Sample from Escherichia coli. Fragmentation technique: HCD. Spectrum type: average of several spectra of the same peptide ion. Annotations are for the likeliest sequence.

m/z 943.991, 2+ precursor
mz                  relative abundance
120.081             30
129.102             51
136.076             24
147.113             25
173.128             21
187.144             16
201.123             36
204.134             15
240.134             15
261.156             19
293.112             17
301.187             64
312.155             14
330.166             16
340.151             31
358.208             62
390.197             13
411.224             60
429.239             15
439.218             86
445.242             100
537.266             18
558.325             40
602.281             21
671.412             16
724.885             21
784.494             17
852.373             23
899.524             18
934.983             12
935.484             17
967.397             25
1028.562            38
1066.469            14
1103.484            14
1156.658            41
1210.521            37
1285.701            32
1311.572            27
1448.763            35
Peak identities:
- y1, 147.113
- y2, 204.134
- y3, 301.187
- y4, 358.208
- y5, 445.242
- y6, 558.325
- y7, 671.412
- y8, 784.494
- y9, 899.524
- y10, 1028.562
- y11, 1156.658
- y12, 1285.701
- y13, 1448.763
- y13(2+), 724.885
- b3, 340.151
- b4, 439.218
- b5, 602.281
- b9, 1103.484
- y1-H2O, 129.102
- a3, 312.155
- a4, 411.224
- prec-H2O(2+), 934.983
- prec-NH3(2+), 935.484
- internal-IS-CO, 173.128
- internal-IS, 201.123
- internal-YE, 293.112
- immonium Y, 136.076
Leading candidate: Q[Gln->pyro-Glu]DLVYEKEDLLISGPGK - 99%
Modifications: cyclisation to pyroglutamate on Q1 | Calculated monoisotopic mass: 1885.9673 Da | Matched intensity: 78% | Source protein: NADH-quinone oxidoreductase subunit I (nuoI, P0AFD6) | Location: 128-144 | Protein's organism: Escherichia coli